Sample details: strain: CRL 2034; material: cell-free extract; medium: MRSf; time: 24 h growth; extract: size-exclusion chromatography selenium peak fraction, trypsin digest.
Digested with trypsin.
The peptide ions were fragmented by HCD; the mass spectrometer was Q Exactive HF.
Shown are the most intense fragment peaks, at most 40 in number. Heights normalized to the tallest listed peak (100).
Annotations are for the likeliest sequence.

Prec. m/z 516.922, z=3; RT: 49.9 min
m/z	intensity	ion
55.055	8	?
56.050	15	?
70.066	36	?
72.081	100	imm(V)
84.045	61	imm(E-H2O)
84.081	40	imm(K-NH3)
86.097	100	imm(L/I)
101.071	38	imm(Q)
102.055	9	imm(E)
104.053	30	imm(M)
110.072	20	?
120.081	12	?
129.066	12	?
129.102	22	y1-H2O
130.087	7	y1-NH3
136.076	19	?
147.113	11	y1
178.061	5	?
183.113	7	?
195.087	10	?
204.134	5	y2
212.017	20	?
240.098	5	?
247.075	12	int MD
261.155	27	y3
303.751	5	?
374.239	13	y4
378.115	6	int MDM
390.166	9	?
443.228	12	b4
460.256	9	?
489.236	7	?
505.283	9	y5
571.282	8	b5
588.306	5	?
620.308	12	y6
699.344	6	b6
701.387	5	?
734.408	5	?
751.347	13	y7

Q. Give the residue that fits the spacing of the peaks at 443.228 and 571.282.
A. Taking the difference yields 128.054, in agreement with glutamine (Q), residue mass 128.059.

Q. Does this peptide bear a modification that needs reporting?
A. Nope.

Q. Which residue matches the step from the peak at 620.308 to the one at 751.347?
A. Spacing 131.039 -> methionine (M), residue mass 131.040.

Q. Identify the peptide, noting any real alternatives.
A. KNEAQQVMDMLGGK
Conf.: 0.99